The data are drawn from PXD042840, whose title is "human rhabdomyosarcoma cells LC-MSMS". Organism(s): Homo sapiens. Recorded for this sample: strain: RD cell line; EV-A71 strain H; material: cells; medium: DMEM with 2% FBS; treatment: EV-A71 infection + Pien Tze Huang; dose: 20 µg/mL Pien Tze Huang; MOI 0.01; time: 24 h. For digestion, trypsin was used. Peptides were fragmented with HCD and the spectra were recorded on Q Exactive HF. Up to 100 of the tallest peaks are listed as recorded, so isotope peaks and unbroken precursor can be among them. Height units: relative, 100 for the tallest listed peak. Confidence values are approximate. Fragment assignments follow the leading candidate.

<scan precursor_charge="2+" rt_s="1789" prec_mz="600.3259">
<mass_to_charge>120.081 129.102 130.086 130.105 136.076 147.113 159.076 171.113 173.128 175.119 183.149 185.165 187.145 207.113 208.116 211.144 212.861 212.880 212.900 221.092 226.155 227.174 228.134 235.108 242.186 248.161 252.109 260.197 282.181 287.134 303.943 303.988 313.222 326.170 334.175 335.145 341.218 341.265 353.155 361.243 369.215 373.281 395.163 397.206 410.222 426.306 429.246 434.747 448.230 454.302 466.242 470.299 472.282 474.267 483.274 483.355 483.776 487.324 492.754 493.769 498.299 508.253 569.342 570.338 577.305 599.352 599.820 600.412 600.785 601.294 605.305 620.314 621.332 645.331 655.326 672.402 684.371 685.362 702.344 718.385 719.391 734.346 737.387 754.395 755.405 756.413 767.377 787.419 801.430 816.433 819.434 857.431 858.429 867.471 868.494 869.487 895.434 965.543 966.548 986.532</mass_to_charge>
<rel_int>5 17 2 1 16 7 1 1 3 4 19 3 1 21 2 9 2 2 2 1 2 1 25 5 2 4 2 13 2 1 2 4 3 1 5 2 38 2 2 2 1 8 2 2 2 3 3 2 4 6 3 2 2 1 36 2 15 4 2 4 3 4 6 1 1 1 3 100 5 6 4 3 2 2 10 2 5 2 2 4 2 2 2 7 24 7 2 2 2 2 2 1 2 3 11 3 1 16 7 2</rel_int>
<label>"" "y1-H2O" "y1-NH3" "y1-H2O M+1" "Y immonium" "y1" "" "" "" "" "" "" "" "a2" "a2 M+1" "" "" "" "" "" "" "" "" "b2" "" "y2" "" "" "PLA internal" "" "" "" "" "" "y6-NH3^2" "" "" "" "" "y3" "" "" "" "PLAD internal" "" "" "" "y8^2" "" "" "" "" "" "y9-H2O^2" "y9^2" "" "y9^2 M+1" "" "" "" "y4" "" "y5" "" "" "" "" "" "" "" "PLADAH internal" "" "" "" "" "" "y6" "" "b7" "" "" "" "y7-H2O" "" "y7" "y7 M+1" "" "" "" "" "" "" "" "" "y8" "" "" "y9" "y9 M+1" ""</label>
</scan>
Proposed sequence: AYPLADAHLTK
Probability: 0.99
Alternatives: nothing close
PTMs: none; Matched intensity: 38%; Backbone bonds with an ion: 9 of 10; Protein: NHP2-like protein 1 (SNU13, P55769); Protein positions: 10-20; Protein's organism: Homo sapiens; Precursor neutral mass: 1198.637 Da